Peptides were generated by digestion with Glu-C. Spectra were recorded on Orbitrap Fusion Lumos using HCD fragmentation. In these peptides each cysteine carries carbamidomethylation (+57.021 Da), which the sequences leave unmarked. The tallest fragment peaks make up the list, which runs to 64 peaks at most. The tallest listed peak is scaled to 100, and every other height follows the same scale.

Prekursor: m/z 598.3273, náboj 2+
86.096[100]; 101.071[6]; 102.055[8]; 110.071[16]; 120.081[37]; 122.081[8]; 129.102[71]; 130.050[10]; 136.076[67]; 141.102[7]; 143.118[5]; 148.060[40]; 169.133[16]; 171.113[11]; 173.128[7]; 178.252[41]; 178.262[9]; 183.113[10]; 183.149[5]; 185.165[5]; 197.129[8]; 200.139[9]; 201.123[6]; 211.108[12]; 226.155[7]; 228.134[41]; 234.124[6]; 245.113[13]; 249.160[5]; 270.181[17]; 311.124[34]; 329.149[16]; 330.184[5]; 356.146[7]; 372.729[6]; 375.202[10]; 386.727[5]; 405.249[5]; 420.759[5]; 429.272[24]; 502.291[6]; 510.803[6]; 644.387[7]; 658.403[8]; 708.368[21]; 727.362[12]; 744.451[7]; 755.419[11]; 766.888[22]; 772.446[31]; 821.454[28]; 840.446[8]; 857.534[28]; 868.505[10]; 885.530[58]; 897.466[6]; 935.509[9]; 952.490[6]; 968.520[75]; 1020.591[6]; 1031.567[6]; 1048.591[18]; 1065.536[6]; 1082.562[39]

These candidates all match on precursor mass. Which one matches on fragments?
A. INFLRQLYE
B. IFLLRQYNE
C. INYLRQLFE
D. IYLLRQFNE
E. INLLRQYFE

The answer is INFLRQLYE, option A. Matched b and y ions per candidate: 13 for A, 4 for B, 5 for C, 3 for D and 5 for E.

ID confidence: near certain, 99%
Identified fragments:
ion	m/z
imm L/I	86.096
imm Q	101.071
imm E	102.055
imm F	120.081
y1-H2O+	130.050
imm Y	136.076
y1+	148.060
a2+	200.139
b2-NH3+	211.108
b2+	228.134
y2+	311.124
b3+	375.202
b6++	386.727
b5+	644.387
y5+	708.368
a6+	744.451
b6-NH3+	755.419
b6+	772.446
y6+	821.454
a7+	857.534
b7-NH3+	868.505
b7+	885.530
y7+	968.520
b8-NH3+	1031.567
b8+	1048.591
y8-NH3+	1065.536
y8+	1082.562